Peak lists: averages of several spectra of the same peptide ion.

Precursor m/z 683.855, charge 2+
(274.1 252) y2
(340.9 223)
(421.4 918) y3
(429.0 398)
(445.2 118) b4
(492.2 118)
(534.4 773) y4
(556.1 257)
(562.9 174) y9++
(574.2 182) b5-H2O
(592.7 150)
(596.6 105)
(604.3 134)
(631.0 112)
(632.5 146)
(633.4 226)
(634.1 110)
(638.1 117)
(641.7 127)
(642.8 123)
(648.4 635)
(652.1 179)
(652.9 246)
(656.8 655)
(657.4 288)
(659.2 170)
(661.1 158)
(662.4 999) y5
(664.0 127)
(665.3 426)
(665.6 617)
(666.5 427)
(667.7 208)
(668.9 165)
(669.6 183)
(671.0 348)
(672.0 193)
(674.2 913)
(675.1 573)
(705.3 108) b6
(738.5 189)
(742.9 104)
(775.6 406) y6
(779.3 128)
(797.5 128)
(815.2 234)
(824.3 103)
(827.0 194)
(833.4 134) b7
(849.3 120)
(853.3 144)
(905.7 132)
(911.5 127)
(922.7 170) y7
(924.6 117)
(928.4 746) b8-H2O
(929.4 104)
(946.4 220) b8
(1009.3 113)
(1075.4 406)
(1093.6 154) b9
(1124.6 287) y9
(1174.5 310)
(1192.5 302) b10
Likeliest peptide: EIDSM[Oxidation]LQLFVR
Confidence in the match: 0.99
Other contenders: n/a
PTMs: oxidation on M5; Molecular formula: C60H99N15O19S; Calculated monoisotopic mass: 1365.6962 Da; Matched intensity: 34%; Protein's organism: Schizosaccharomyces pombe; Order taken from the database: E1-I2, D3-S4

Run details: Derived from Schizosaccharomyces pombe. For these spectra the fragmentation method was CID. Fragments were measured at unit resolution, so match them within 0.5 m/z.